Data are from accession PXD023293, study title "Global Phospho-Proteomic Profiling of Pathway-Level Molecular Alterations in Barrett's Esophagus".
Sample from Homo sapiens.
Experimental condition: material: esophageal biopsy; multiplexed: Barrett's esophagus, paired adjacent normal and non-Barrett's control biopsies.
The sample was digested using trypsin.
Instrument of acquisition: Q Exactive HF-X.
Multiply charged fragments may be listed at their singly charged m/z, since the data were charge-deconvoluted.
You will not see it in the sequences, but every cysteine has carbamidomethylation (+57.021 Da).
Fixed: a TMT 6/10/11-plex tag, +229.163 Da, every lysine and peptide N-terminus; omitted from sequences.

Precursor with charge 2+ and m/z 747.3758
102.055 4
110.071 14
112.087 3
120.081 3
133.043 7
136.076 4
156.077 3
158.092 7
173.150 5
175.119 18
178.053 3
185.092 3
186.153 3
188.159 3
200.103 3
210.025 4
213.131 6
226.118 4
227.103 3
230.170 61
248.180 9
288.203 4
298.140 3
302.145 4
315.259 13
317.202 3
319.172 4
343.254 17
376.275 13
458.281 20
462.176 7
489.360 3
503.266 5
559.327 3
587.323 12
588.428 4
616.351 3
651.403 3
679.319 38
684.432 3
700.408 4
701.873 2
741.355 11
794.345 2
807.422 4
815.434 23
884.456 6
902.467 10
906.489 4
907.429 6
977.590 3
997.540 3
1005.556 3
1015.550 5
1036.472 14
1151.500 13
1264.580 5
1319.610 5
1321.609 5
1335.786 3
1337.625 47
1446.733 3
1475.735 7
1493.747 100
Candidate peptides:
1. IDEIDSLCGSR | very high
PTMs: only the fixed ones | Elemental formula: C58[13C]4H105N16[15N]O23S | Precursor error: -1.6 ppm | Cleavages seen: 9 of 10 | Species: Homo sapiens | Observed mass: 1492.737 Da | Order not shown by the fragments: G9-S10
Ion assignments:
175.119 → y1
319.172 → y3
679.319 → y6
794.345 → y7
907.429 → y8
1036.472 → y9
1151.500 → y10
343.254 → b1
458.281 → b2
587.323 → b3
700.408 → b4
815.434 → b5
902.467 → b6
1015.550 → b7
158.092 → y1-NH3
302.145 → y3-NH3
462.176 → y4-NH3
884.456 → b6-H2O
997.540 → b7-H2O
315.259 → a1
559.327 → a3
1493.747 → prec
102.055 → imm E
112.087 → imm R-NH3
133.043 → imm C(cam)
230.170 → cleaved tag